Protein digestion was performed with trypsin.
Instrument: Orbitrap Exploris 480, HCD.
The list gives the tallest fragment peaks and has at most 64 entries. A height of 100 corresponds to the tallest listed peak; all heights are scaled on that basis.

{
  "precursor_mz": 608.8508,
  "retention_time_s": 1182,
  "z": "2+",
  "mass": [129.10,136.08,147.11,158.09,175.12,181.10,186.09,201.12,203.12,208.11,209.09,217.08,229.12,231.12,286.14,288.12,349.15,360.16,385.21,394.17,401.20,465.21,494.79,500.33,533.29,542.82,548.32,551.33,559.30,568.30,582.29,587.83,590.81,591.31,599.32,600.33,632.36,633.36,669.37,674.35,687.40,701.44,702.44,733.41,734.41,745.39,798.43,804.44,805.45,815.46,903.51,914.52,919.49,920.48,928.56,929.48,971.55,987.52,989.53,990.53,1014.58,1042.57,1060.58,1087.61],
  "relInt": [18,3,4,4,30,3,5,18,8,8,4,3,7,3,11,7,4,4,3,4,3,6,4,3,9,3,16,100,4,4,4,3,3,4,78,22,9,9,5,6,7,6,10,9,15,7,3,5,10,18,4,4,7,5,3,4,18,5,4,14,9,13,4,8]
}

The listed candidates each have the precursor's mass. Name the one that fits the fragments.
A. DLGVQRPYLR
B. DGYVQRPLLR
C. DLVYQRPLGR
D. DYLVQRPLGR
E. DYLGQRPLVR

A, i.e. DLGVQRPYLR.

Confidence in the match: 0.99
Peak assignments:
mz,ion
551.33,y9++
175.12,y1
600.33,p-NH3++
815.46,y6-NH3
971.55,y8-NH3
201.12,a2
548.32,y4
1042.57,b9
286.14,b3
1014.58,a9
687.40,y5-NH3
229.12,b2
669.37,b6
494.79,y8++
914.52,y7-NH3
158.09,y1-NH3
542.82,y9-NH3++
385.21,b4
136.08,immonium Y
Probable co-eluting peptide: QPANATVMNLR, 2+, precursor 607.82. Ions: y4 533.29, y5 632.36, y6 733.41, y7 804.44, y9 989.53